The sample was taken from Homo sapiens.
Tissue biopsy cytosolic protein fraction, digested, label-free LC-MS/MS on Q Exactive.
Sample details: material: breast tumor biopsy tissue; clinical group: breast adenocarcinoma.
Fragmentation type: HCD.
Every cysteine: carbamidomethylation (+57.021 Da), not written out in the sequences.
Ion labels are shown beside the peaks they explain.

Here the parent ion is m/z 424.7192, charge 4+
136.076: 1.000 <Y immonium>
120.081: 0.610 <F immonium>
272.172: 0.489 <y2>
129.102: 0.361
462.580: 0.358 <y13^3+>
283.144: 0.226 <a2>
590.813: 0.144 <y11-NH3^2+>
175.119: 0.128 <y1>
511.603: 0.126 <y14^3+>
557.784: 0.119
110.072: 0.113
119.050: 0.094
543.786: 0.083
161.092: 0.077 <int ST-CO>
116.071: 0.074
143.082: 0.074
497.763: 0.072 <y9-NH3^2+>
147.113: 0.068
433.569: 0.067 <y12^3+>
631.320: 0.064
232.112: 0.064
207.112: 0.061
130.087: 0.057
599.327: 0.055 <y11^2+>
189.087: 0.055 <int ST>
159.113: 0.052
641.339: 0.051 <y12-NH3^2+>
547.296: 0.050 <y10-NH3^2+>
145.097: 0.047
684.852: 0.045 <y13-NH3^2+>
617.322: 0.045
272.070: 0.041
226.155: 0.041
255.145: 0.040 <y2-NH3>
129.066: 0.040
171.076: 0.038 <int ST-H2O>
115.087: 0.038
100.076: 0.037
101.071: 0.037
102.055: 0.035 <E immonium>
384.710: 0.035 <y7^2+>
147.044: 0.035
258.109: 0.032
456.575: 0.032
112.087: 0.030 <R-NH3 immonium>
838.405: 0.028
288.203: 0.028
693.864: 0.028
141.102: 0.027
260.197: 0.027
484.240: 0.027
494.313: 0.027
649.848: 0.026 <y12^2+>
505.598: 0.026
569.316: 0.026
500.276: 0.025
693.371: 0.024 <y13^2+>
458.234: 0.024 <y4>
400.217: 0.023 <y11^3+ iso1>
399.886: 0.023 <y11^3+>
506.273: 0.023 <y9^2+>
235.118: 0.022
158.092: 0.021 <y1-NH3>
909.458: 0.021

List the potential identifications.
YFSTSVSRPGRGEPR
Probability: 0.99
Could also be: n/a

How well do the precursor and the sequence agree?
Theory gives m/z 424.7195; the error is then -0.7 ppm.

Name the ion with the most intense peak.
mz=136.076; ion=Y immonium; description=the immonium ion of tyrosine

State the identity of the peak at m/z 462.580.
What appears at m/z 462.580 is y13^3+, namely the last 13 residues (STSVSRPGRGEPR), charge 3+.